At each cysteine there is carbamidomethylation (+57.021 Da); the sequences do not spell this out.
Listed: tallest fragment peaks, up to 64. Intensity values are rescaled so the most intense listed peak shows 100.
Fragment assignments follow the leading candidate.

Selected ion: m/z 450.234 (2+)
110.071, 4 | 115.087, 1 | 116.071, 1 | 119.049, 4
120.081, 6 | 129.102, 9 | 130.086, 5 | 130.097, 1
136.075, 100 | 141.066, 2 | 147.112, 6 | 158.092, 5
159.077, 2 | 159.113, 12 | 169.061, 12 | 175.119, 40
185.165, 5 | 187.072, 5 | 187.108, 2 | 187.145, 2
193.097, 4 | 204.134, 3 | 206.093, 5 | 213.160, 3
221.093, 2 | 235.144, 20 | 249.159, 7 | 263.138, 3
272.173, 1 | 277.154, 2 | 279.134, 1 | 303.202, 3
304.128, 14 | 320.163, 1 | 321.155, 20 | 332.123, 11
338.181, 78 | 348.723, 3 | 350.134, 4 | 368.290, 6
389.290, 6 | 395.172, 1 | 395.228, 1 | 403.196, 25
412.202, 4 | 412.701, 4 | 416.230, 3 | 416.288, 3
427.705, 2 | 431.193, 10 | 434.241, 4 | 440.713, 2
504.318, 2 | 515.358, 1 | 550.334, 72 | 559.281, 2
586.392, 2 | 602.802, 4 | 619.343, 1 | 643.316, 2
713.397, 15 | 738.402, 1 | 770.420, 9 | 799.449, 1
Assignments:
* 175.119 = y1 +R
* 338.181 = y2 +Y
* 550.334 = y4 +VI
* 713.397 = y5 +Y
* 770.420 = y6 +G
* 187.072 = b2 +Q[Deamidated]G
* 350.134 = b3 +Y
* 158.092 = y1-NH3
* 321.155 = y2-NH3
* 434.241 = y3-NH3
* 169.061 = b2-H2O
* 332.123 = b3-H2O
* 431.193 = b4-H2O
* 159.077 = a2
* 185.165 = internal VI-CO
* 193.097 = internal GY-CO
* 213.160 = internal VI
* 221.093 = internal GY
* 235.144 = internal YV-CO
* 249.159 = internal IY-CO
* 263.138 = internal YV
* 277.154 = internal IY
* 136.075 = imm Y
Ranking:
* Q[Deamidated]GYVIYR - very high, 99%
Modifications: deamidation on Q1; Chemical formula: C42H62N10O12; Calculated mass: 898.4549 Da; Protein's organism: Homo sapiens; Order not shown by the fragments: V4-I5

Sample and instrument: The specimen is from Homo sapiens. Enzyme used for proteolysis: trypsin. The experiment used HCD for fragmentation.